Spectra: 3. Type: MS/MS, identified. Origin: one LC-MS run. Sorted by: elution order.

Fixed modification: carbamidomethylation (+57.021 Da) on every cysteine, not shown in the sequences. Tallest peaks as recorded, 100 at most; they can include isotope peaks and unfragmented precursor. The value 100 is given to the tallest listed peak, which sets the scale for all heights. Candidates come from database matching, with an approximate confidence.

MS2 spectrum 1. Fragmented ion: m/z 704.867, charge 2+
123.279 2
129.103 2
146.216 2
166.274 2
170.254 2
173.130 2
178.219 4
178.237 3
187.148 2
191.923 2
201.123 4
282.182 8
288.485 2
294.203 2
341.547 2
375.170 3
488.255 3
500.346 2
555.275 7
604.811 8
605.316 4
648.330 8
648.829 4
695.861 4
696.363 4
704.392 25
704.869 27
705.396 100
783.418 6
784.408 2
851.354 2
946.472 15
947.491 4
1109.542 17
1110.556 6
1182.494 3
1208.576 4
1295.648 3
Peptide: ISVYYNEAHGKK, 0.90
Elemental formula: C64H97N17O19 | Intensity explained: 41% | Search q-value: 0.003 | Precursor neutral mass: 1407.719 Da | Order not fixed by the main ion series: N6-K12
Peak assignments: [(129.103, "y1-H2O"), (173.130, "a2"), (201.123, "b2"), (282.182, "b3-H2O"), (555.275, "y9 2+"), (604.811, "y10 2+"), (605.316, "y10 2+ isotope"), (648.330, "y11 2+"), (648.829, "y11 2+ isotope"), (695.861, "prec-H2O 2+"), (696.363, "prec-NH3 2+"), (704.869, "prec 2+"), (783.418, "y7"), (946.472, "y8"), (1109.542, "y9"), (1295.648, "y11")]

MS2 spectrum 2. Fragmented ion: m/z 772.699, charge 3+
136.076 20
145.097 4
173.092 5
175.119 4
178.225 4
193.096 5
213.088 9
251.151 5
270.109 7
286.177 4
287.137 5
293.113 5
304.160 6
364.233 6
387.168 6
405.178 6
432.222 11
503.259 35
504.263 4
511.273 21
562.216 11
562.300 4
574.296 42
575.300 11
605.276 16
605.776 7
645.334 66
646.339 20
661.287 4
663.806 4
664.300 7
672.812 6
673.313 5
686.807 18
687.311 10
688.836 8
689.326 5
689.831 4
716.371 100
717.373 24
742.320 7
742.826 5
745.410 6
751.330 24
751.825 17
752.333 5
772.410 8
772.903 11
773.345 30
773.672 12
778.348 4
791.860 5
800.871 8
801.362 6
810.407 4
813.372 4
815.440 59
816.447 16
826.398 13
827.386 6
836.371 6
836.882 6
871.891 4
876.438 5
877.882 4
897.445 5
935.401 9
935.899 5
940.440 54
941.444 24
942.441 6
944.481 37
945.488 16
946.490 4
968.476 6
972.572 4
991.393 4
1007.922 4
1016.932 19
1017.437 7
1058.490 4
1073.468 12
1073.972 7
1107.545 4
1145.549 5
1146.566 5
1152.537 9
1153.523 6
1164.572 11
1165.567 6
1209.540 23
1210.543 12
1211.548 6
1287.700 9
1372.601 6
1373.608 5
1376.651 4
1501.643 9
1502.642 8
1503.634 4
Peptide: IHIM[+15.9949]PSMNPDGYEVAAAAQER, 0.98
Elemental formula: C98H154N28O33S2 | Intensity explained: 77% | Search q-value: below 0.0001 | Precursor neutral mass: 2315.075 Da | Order not fixed by the main ion series: I1-H2, P5-M7, P9-D10
Peak assignments: [(136.076, "immonium Y"), (175.119, "y1"), (213.088, "int PD"), (251.151, "b2"), (270.109, "int PDG"), (287.137, "y2-NH3"), (293.113, "int YE"), (304.160, "y2"), (364.233, "b3"), (432.222, "y3"), (503.259, "y4"), (504.263, "y4 isotope"), (511.273, "b4"), (562.216, "int PDGYE"), (574.296, "y5"), (575.300, "y5 isotope"), (605.276, "b11 2+"), (605.776, "b11 2+ isotope"), (645.334, "y6"), (646.339, "y6 isotope"), (661.287, "int PDGYEV"), (686.807, "b12 2+"), (687.311, "b12 2+ isotope"), (688.836, "y13 2+"), (716.371, "y7"), (717.373, "y7 isotope"), (742.320, "b13-H2O 2+"), (742.826, "b13-H2O 2+ isotope"), (751.330, "b13 2+"), (751.825, "b13 2+ isotope"), (752.333, "b13 2+ 2nd isotope"), (791.860, "b14-H2O 2+"), (800.871, "b14 2+"), (815.440, "y8"), (816.447, "y8 isotope"), (826.398, "b7"), (827.386, "b15-H2O 2+"), (836.371, "b15 2+"), (871.891, "b16 2+"), (876.438, "b8-CH4SO"), (940.440, "b8"), (941.444, "b8 isotope"), (942.441, "b8 2nd isotope"), (944.481, "y9"), (945.488, "y9 isotope"), (946.490, "y9 2nd isotope"), (1107.545, "y10"), (1145.549, "b11-CH4SO"), (1152.537, "b10"), (1164.572, "y11"), (1165.567, "y11 isotope"), (1209.540, "b11"), (1210.543, "b11 isotope"), (1211.548, "b11 2nd isotope"), (1372.601, "b12"), (1373.608, "b12 isotope"), (1376.651, "y13"), (1501.643, "b13"), (1502.642, "b13 isotope"), (1503.634, "b13 2nd isotope")]

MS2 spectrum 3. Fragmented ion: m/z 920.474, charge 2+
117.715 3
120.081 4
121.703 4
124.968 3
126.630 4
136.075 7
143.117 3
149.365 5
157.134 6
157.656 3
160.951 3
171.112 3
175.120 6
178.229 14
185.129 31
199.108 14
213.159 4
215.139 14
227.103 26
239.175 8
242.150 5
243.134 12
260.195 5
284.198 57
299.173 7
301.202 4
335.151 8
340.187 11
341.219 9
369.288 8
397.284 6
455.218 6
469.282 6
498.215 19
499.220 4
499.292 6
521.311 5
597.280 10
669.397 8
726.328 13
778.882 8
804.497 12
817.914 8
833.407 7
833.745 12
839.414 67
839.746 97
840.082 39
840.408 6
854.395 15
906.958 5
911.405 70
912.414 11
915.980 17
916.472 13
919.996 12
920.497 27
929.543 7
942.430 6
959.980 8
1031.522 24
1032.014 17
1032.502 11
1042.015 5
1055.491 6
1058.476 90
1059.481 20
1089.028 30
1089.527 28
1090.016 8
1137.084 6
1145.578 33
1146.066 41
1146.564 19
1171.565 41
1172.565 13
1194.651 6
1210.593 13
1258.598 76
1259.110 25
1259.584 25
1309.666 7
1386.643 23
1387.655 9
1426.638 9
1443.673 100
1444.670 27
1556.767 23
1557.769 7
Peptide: IAVIGQSLFGQEVYCR, 0.99
Elemental formula: C82H130N22O24S | Intensity explained: 49% | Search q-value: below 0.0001 | Precursor neutral mass: 1838.933 Da | Order not fixed by the main ion series: I1-A2
Peak assignments: [(120.081, "immonium F"), (136.075, "immonium Y"), (143.117, "int AV-CO"), (157.134, "a2"), (171.112, "int AV"), (175.120, "y1"), (185.129, "b2"), (213.159, "int VI"), (284.198, "b3"), (299.173, "int IGQ"), (335.151, "y2"), (341.219, "int AVIG"), (369.288, "a4"), (397.284, "b4"), (498.215, "y3"), (499.220, "y3 isotope"), (597.280, "y4"), (669.397, "b7"), (726.328, "y5"), (778.882, "y13 2+"), (854.395, "y6"), (911.405, "y7"), (912.414, "y7 isotope"), (929.543, "b9"), (1058.476, "y8"), (1059.481, "y8 isotope"), (1171.565, "y9"), (1172.565, "y9 isotope"), (1258.598, "y10"), (1386.643, "y11"), (1387.655, "y11 isotope"), (1426.638, "y12-NH3"), (1443.673, "y12"), (1444.670, "y12 isotope"), (1556.767, "y13"), (1557.769, "y13 isotope")]

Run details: Digestion: trypsin. MS2 spectra: HCD, acquired on Orbitrap Fusion Lumos.